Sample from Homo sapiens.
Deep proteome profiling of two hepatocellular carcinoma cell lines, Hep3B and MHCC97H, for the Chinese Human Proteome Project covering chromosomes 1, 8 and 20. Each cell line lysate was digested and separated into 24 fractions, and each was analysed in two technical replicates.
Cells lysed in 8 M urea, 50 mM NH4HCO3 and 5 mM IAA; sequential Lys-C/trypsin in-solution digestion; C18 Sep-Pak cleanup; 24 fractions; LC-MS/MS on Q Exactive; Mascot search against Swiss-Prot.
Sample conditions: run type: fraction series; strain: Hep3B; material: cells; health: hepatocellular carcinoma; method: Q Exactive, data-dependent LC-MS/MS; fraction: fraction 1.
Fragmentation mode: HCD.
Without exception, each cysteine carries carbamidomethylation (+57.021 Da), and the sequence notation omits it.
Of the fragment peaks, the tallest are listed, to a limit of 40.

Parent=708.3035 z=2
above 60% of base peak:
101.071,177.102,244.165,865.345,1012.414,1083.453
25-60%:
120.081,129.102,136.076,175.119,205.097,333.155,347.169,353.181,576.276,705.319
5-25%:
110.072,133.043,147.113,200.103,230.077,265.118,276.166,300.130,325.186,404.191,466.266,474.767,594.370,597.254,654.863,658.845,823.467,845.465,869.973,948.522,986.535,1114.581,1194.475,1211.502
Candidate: GFQAFCETQGDR
Est. probability: 0.99
Modified residues: only the fixed ones
Precursor error: -0.8 ppm
From protein: Exosome complex component 10 (EXOSC10, Q01780)
Residues: 68-79
Organism: Homo sapiens
Residues whose order the peaks leave open: G1-F2, T8-Q9, G10-D11
Fragment matches:
Q immonium 101.071
F immonium 120.081
C(cam) immonium 133.043
y1 175.119
a2 177.102
int(QA) 200.103
b2 205.097
b3 333.155
y3 347.169
b4 404.191
y5 576.276
y10-18^2+ 597.254
y6 705.319
y7 865.345
y8 1012.414
y9 1083.453
y10-17 1194.475
y10 1211.502